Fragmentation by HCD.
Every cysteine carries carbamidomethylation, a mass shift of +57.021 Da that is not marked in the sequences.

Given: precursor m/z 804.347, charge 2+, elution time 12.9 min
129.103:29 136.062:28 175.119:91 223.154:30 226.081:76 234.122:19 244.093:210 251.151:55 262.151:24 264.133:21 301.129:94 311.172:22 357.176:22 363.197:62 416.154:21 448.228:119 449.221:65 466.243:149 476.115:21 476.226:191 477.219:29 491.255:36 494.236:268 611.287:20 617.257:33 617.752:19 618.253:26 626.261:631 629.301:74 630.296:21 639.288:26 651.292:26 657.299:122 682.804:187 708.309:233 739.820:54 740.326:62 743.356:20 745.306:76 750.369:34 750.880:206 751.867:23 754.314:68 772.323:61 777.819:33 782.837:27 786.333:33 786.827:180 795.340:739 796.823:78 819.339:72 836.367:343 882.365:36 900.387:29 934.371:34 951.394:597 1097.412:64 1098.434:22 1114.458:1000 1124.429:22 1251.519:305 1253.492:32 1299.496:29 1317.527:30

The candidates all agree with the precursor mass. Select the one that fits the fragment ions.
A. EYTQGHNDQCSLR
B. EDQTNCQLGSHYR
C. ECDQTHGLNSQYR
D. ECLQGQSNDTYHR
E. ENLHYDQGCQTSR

Answer: E
The b and y ion matches total 2 for A, 2 for B, 3 for C, 2 for D and 19 for E.

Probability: 0.99
Peak identities:
y1: 175.12
LH-CO internal: 223.15
b2-H2O: 226.08
b2: 244.09
LH internal: 251.15
y2: 262.15
HY internal: 301.13
b3: 357.18
y3: 363.20
HYD internal: 416.15
a4: 466.24
b4-H2O: 476.23
y4: 491.26
b4: 494.24
y10-H2O^2: 617.26
y10-NH3^2: 617.75
y10-NH3^2 13C: 618.25
y10^2: 626.26
a5: 629.30
b5-H2O: 639.29
y5: 651.29
b5: 657.30
y11^2: 682.80
y6: 708.31
y12^2: 739.82
y12^2 13C: 740.33
b6-H2O: 754.31
b6: 772.32
parent-H2O^2: 795.34
y7-NH3: 819.34
y7: 836.37
b7: 900.39
y8-NH3: 934.37
y8: 951.39
y9: 1114.46
y10: 1251.52